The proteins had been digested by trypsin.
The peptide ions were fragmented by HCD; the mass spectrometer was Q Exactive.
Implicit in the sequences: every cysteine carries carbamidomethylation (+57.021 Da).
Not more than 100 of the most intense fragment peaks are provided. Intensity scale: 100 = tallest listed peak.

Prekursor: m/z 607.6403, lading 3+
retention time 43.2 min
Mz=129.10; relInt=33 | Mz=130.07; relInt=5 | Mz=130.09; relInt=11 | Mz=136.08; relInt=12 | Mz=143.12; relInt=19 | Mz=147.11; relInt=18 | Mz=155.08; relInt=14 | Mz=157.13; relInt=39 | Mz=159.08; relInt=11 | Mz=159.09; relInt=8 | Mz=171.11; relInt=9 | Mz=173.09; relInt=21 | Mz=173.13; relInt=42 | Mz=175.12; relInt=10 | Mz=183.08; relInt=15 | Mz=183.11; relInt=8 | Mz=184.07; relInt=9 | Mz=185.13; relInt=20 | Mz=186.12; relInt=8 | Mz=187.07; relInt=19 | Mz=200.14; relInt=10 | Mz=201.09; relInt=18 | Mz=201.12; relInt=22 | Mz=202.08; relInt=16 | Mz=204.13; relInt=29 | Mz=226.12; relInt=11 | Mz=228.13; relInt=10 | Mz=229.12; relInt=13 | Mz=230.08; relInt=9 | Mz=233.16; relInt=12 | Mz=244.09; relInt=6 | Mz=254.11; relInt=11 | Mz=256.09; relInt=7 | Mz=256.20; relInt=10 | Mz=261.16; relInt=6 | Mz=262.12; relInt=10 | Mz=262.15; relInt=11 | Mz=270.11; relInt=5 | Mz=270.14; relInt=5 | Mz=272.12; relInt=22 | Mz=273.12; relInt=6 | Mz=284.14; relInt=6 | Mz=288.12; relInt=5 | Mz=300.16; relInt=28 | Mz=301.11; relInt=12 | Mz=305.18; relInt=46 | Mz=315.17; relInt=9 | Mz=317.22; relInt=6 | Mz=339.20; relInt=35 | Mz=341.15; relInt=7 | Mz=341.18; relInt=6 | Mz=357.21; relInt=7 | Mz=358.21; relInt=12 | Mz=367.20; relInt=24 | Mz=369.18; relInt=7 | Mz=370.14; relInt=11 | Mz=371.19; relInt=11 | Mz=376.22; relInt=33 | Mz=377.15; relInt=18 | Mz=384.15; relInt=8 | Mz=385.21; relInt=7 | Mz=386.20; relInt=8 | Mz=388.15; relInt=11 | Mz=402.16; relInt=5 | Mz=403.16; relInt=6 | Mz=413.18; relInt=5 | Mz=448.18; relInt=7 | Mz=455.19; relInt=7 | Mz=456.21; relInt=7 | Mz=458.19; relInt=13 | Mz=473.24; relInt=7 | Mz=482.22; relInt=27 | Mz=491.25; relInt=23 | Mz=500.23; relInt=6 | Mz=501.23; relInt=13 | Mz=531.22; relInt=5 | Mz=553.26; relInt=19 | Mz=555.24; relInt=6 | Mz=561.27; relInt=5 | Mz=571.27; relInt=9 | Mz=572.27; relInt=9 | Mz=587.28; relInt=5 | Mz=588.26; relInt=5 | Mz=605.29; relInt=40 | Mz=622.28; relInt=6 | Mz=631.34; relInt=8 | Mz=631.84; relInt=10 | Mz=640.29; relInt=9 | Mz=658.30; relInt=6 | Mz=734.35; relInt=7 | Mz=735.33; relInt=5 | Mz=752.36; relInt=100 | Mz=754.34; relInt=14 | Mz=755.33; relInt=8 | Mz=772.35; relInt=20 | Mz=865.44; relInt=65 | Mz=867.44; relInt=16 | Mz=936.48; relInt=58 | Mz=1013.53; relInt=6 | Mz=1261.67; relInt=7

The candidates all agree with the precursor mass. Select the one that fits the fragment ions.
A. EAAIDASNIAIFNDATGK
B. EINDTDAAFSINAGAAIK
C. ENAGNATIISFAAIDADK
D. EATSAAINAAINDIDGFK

A.

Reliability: secure
Interpreted peaks:
| m/z | ion |
|---|---|
| 147.11 | y1 |
| 204.13 | y2 |
| 305.18 | y3 |
| 376.22 | y4 |
| 491.25 | y5 |
| 605.29 | y6 |
| 752.36 | y7 |
| 865.44 | y8 |
| 936.48 | y9 |
| 201.09 | b2 |
| 272.12 | b3 |
| 385.21 | b4 |
| 500.23 | b5 |
| 571.27 | b6 |
| 658.30 | b7 |
| 772.35 | b8 |
| 129.10 | y1-H2O |
| 130.09 | y1-NH3 |
| 186.12 | y2-H2O |
| 358.21 | y4-H2O |
| 473.24 | y5-H2O |
| 587.28 | y6-H2O |
| 588.26 | y6-NH3 |
| 734.35 | y7-H2O |
| 735.33 | y7-NH3 |
| 183.08 | b2-H2O |
| 254.11 | b3-H2O |
| 367.20 | b4-H2O |
| 482.22 | b5-H2O |
| 553.26 | b6-H2O |
| 640.29 | b7-H2O |
| 754.34 | b8-H2O |
| 755.33 | b8-NH3 |
| 173.09 | a2 |
| 357.21 | a4 |
| 157.13 | internal AI-CO |
| 159.08 | internal AS |
| 184.07 | internal SN-H2O |
| 185.13 | internal AI |
| 187.07 | internal DA |
| 200.14 | internal NI-CO |
| 201.12 | internal ID-CO |
| 202.08 | internal SN |
| 228.13 | internal NI |
| 229.12 | internal ID |
| 230.08 | internal ND |
| 233.16 | internal IF-CO |
| 261.16 | internal IF |
| 262.12 | internal FN |
| 270.11 | internal DAT-H2O |
| 273.12 | internal ASN |
| 288.12 | internal DAT |
| 300.16 | internal AID |
| 301.11 | internal NDA |
| 315.17 | internal SNI |
| 371.19 | internal AAID |
| 377.15 | internal FND |
| 386.20 | internal ASNI |
| 388.15 | internal DASN |
| 402.16 | internal NDAT |
| 448.18 | internal FNDA |